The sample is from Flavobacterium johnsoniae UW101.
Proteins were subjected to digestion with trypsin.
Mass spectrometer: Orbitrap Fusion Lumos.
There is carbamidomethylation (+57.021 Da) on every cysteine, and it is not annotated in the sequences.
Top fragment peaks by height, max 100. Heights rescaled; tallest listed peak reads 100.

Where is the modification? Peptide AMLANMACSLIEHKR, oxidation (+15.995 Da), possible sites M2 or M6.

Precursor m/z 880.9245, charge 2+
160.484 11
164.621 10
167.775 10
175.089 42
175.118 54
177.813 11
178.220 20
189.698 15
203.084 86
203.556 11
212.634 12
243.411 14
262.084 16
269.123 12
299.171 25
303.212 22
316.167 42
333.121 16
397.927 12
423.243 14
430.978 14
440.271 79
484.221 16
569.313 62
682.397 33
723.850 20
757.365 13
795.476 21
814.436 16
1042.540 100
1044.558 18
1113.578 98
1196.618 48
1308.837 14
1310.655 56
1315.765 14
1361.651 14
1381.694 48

The modification is on M6: AMLANM(ox)ACSLIEHKR. For b2 at 203.084 and b3 at 316.167, M6 gives a match and placement on M2 gives none.

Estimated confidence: secure, 99%
Marked peaks: 175.089 (a2); 175.118 (y1); 203.084 (b2); 262.084 (internal NM(ox)); 299.171 (internal LAN); 303.212 (y2); 316.167 (b3); 333.121 (internal ANM(ox)); 423.243 (y3-NH3); 440.271 (y3); 484.221 (b5-NH3); 569.313 (y4); 682.397 (y5); 795.476 (y6); 1042.540 (y8); 1113.578 (y9); 1196.618 (y10-CH4SO); 1310.655 (y11-CH4SO); 1381.694 (y12-CH4SO)